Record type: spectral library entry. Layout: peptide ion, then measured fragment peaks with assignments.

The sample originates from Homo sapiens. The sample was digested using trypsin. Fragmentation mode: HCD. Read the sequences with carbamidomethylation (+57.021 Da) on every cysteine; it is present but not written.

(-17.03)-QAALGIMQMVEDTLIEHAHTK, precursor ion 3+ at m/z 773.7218
[110.072,3] imm H
[129.102,2] y(1)-H2O
[143.118,7] internal LG-CO
[149.075,7]
[157.133,5] internal AL-CO
[167.081,2]
[171.112,4] internal LG
[184.108,2] y(3)-H2O++
[185.128,3] internal AL
[203.122,4] internal MV-CO
[209.103,2] internal HA
[217.137,3]
[225.123,2]
[226.118,5] a(3)
[231.117,4] internal MV
[232.111,3] internal MQ-CO
[239.114,2] internal HT
[242.149,4] internal ALG
[243.080,6]
[248.160,10] y(2)
[254.113,5] b(3)
[257.132,3]
[260.106,45] internal MQ
[284.197,4] internal LGI
[302.153,4] internal GIM
[319.179,2]
[339.203,44] a(4)
[342.148,3]
[359.175,4] internal QMV
[367.198,49] b(4)
[373.190,6] internal IMQ
[385.221,13] y(3)
[391.147,20] internal MQM
[396.224,15] a(5)
[413.188,3]
[424.219,100] b(5)
[430.213,4] internal GIMQ
[438.247,2] y(4)-H2O
[456.257,11] y(4)
[462.218,4]
[468.228,2]
[475.192,3]
[485.254,3]
[490.217,6] internal MQMV
[509.308,14] a(6)
[512.251,3]
[525.294,3] y(9)++
[537.304,15] b(6)
[561.251,5]
[575.305,4] y(5)-H2O
[576.241,2]
[585.231,2]
[588.286,2]
[593.316,20] y(5)
[638.322,2] y(11)-H2O++
[647.326,5] y(11)++
[660.323,3]
[669.254,2]
[687.267,2]
[687.845,3]
[689.330,3]
[696.858,11] y(12)++
[704.348,8] y(6)-H2O
[722.358,29] y(6)
[734.284,2]
[753.372,7] y(13)-H2O++
[762.379,20] y(13)++
[780.391,2]
[808.895,5]
[817.408,13] y(14)-H2O++
[817.899,21] y(14)-NH3++
[819.384,2]
[826.408,13] y(14)++
[835.443,23] y(7)
[874.411,7]
[882.924,9] y(15)-H2O++
[891.929,49] y(15)++
[904.393,3]
[909.424,3] b(9)-H2O
[931.441,2]
[948.504,13]
[948.969,6]
[967.973,6] b(18)++
[968.477,8] y(17)-NH3++
[976.982,37] y(17)++
[1031.568,2] y(9)-H2O
[1032.559,2]
[1049.573,17] y(9)
[1146.585,4] y(10)-H2O
[1147.559,3]
[1164.603,18] y(10)
[1275.632,8] y(11)-H2O
[1276.620,6] y(11)-NH3
[1293.643,36] y(11)
[1374.691,3] y(12)-H2O
[1392.714,20] y(12)
[1398.634,2]
[1506.747,3]
[1523.750,14] y(13)
[1525.737,3]
Certainty: firm, 99%

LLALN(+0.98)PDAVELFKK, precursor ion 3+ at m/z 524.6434
[120.082,4] imm F
[129.103,14] y(1)-H2O
[129.111,2]
[130.087,2] y(1)-NH3
[133.087,5]
[134.994,1]
[141.911,1]
[147.066,2]
[147.113,8] y(1)
[157.134,42] internal LA-CO
[169.052,1]
[175.120,2]
[185.093,6] internal N(+0.98)P-CO
[185.129,41] internal LA
[199.181,100] a(2)
[213.088,14] internal N(+0.98)P
[227.176,37] b(2)
[229.119,11] internal LN(+0.98)
[239.213,15]
[250.992,2]
[262.032,1]
[272.970,3]
[274.201,2]
[275.209,11] y(2)
[276.173,3] internal FK
[284.126,8] internal PDA
[294.953,3]
[298.214,13] b(3)
[300.156,28] internal ALN(+0.98)
[301.061,2]
[302.061,3]
[303.057,2]
[328.115,8] internal N(+0.98)PD
[343.141,1]
[376.439,2]
[383.196,7] internal PDAV
[386.283,3]
[387.284,9]
[391.984,3]
[392.967,3]
[398.127,2]
[399.154,3] internal N(+0.98)PDA
[413.240,9] internal LALN(+0.98)
[415.280,2]
[417.759,2] y(7)++
[422.277,11] y(3)
[426.313,2]
[460.254,3]
[464.958,3]
[466.779,2]
[467.276,7]
[475.273,3] y(8)++
[494.224,2]
[496.838,6]
[498.230,3]
[503.297,2]
[504.300,8]
[512.236,4] internal PDAVE
[514.798,7] y(9)-H2O++
[526.328,3] b(5)
[535.362,8] y(4)
[539.391,3]
[572.306,3] y(10)-H2O++
[581.314,37] y(10)++
[625.319,3] internal PDAVEL
[627.264,3]
[631.355,9]
[632.358,13]
[633.360,15]
[637.859,12] y(11)++
[664.404,21] y(5)
[673.376,24] y(12)++
[729.919,3] y(13)++
[738.410,3] b(7)
[740.352,2]
[763.479,16] y(6)
[772.393,3]
[779.430,3]
[834.515,17] y(7)
[900.489,2]
[918.500,4]
[933.543,3]
[934.533,2]
[949.542,15] y(8)
[1028.580,3] y(9)-H2O
[1046.595,72] y(9)
[1161.617,27] y(10)
[1163.644,3]
Certainty: firm, 99%